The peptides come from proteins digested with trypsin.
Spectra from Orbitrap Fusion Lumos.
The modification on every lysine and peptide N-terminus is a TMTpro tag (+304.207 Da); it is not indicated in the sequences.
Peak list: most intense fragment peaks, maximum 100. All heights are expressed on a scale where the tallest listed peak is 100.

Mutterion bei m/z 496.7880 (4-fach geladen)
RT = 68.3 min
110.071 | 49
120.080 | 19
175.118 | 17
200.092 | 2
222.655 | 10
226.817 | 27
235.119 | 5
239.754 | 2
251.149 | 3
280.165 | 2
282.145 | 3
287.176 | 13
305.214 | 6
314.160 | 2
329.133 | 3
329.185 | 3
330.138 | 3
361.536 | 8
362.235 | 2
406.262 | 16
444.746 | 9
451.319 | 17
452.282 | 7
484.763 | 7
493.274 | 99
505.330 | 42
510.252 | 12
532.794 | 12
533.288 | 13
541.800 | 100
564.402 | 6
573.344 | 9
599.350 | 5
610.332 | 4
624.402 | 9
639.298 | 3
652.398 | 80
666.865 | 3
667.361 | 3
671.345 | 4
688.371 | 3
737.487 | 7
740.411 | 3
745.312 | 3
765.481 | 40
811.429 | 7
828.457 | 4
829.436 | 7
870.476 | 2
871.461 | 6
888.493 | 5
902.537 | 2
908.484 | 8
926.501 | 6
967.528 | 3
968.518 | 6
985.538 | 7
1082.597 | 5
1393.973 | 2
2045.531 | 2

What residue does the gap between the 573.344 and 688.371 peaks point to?
The two peaks differ by 115.027; this matches aspartate (D), residue mass 115.027.

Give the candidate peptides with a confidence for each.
{"TVFIHPPSIDELRR": "confident, 99%"}

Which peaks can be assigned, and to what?
y1 175.118, y3^2+ 222.655, y4 573.344, y4^2+ 287.176, y5 688.371, y7 888.493, y7^2+ 444.746, y8 985.538, y8^2+ 493.274, y8^3+ 329.185, y9 1082.597, y9^2+ 541.800, y9^3+ 361.536, y10^2+ 610.332, y11^2+ 666.865, y12^2+ 740.411, b1 406.262, b2 505.330, b3 652.398, b4 765.481, b5 902.537, y5-NH3 671.345, y7-H2O 870.476, y7-NH3 871.461, y8-H2O 967.528, y8-NH3 968.518, y8-NH3^2+ 484.763, y9-H2O^2+ 532.794, y9-NH3^2+ 533.288, a3 624.402, a4 737.487, internal HP 235.119, internal IH 251.149, internal PPS 282.145, internal PPSID 510.252, internal PPSIDE 639.298, imm(H) 110.071, imm(F) 120.080, intact tag 305.214, y11^2+ 13C 667.361